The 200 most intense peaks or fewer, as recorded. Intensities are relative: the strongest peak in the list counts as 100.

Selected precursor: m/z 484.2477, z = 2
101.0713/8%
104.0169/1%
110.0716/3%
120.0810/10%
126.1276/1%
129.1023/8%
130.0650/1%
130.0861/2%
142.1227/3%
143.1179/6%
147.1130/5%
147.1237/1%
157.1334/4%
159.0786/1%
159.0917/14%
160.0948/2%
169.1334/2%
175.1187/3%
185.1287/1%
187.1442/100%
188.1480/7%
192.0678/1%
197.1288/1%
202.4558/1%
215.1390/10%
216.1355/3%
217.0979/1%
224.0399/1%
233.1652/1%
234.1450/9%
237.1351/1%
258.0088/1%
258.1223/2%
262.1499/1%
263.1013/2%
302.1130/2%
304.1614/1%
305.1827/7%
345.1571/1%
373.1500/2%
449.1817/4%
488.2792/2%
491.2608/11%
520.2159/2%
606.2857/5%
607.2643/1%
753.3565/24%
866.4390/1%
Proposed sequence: TLFDWASK
Reliability: 0.99
Intensity explained: 84%
Protein match: Putative NAD(P)H nitroreductase YfkO (yfkO, O34475)
Protein's organism: Bacillus subtilis
Precursor neutral mass: 966.481 Da
Order taken from the database: none
Labelled peaks: imm(F) = 120.0810; y1-H2O+ = 129.1023; y1-NH3+ = 130.0861; y1+ = 147.1130; imm(W) = 159.0917; imm(W) isotope = 160.0948; a2+ = 187.1442; a2+ isotope = 188.1480; b2-H2O+ = 197.1288; b2+ = 215.1390; y2-H2O+ = 216.1355; y2+ = 234.1450; int. WA = 258.1223; int. FD = 263.1013; int. DW = 302.1130; y3+ = 305.1827; int. WAS = 345.1571; int. DWA = 373.1500; int. FDW = 449.1817; y4+ = 491.2608; int. FDWA = 520.2159; y5+ = 606.2857; y6+ = 753.3565; y7+ = 866.4390

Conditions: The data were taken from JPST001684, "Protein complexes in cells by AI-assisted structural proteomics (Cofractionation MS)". Material from Bacillus subtilis subsp. subtilis str. 168 was analysed. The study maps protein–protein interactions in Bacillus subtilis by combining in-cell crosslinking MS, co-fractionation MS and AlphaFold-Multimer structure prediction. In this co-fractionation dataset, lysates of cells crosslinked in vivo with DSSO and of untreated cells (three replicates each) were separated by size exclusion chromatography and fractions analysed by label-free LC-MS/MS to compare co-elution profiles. enzyme=trypsin. The instrument used was Q Exactive.